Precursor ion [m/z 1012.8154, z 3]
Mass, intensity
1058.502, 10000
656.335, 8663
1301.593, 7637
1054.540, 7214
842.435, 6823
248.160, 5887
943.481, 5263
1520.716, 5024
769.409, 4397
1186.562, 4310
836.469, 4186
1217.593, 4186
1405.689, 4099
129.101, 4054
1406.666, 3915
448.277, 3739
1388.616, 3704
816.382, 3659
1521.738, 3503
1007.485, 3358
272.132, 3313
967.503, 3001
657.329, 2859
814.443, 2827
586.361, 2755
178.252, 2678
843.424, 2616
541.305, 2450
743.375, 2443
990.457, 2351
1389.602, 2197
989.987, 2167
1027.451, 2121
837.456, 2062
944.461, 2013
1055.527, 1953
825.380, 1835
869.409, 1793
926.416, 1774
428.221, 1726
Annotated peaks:
ion	m/z
y2	248.160
y4	448.277
y8	836.469
y9	967.503
y10	1054.540
y11	1217.593
y13	1405.689
y14	1520.716
y18²⁺	989.987
b2	272.132
b4	428.221
b5	541.305
b6	656.335
b7	743.375
b8	842.435
b9	943.481
b10	1058.502
b11	1186.562
b12	1301.593
b13	1388.616
b15²⁺	816.382
y1-H2O	129.101
a8	814.443
Leading candidate: RDGVLDSVTDQDSKDSTYSMSSTLSLTK
ID confidence: confident
Modified residues: none | Chemical formula: C124H206N34O52S | Precursor mass error: +0.1 ppm | Backbone bonds with an ion: 19 of 27 | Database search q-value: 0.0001 | Neutral mass: 3035.424 Da

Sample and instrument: Conditions of this sample: organism: Saccharomyces cerevisiae. Digestion of the proteins employed trypsin. The spectra were recorded with HCD fragmentation.